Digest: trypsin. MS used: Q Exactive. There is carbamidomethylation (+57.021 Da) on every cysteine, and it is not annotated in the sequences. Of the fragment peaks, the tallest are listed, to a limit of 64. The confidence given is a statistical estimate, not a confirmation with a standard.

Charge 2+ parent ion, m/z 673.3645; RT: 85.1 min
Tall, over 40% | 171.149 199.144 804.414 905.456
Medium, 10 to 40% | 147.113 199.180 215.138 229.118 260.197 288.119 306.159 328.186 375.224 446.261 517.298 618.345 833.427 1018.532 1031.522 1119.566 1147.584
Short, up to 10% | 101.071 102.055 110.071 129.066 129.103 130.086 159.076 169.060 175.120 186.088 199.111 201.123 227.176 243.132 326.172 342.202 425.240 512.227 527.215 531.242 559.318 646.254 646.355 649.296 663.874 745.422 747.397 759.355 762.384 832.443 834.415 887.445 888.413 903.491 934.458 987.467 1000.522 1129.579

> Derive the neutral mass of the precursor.
That works out to 1344.714 Da: (m/z − 1.00728) × 2.

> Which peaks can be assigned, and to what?
102.06 = imm E, 129.10 = y1-H2O, 130.09 = y1-NH3, 147.11 = y1, 159.08 = int. TG, 171.15 = a2, 199.14 = b2, 201.12 = int. VE-CO, 215.14 = int. LT, 229.12 = int. VE, 243.13 = int. EL, 260.20 = y2, 288.12 = int. TGE, 328.19 = b3, 342.20 = int. VEL, 375.22 = y3, 446.26 = y4, 517.30 = y5, 618.35 = y6, 804.41 = y8, 887.45 = y9-H2O, 905.46 = y9, 1000.52 = y10-H2O, 1129.58 = y11-H2O, 1147.58 = y11

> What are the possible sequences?
1) VVELTGETAADLK - secure

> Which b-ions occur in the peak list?
b2 and b3.

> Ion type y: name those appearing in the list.
y1, y2, y3, y4, y5, y6, y8, y9 and y11.